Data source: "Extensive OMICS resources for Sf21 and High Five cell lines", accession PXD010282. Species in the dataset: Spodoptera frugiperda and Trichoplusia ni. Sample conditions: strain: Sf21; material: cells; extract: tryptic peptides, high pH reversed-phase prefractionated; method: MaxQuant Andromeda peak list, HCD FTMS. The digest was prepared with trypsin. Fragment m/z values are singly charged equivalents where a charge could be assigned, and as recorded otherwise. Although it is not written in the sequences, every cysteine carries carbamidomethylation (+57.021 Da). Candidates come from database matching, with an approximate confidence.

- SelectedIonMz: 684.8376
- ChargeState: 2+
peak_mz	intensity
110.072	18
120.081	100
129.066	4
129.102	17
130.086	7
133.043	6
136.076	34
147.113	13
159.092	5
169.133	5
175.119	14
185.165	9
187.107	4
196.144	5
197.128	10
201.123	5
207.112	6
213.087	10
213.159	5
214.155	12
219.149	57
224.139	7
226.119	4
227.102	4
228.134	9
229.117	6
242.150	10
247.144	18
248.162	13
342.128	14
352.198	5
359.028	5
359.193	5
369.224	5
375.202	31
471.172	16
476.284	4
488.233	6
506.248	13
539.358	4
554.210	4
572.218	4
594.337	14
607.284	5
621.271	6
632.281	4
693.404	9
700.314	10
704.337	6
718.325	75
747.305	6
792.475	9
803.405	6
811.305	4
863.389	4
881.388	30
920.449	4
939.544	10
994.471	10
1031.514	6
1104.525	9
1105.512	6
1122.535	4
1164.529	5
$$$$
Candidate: FVQLYPDEETK [firm]
Mods: none | Calculated mass: 1367.6609 Da | Bond coverage: 8 of 10 | Observed mass: 1367.661 Da | Residues the ladder does not order: F1-V2
Annotation: Imm-F 120.081; y6 718.325; a2 219.149; Imm-Y 136.076; b3 375.202; y7 881.388; b2 247.144; y1-H2O 129.102; int. PDEE 471.172; int. PDE 342.128; y2 248.162; y1 147.113; y4 506.248; int. QL-CO 214.155; int. PD 213.087; y6-H2O 700.314; int. QL 242.150; y8 994.471; int. VQ 228.134; y9-H2O 1104.525; y1-NH3 130.086; y5 621.271; y9-NH3 1105.512; y4-H2O 488.233; y3-H2O 359.193; int. PDEET 572.218; y7-H2O 863.389; y9 1122.535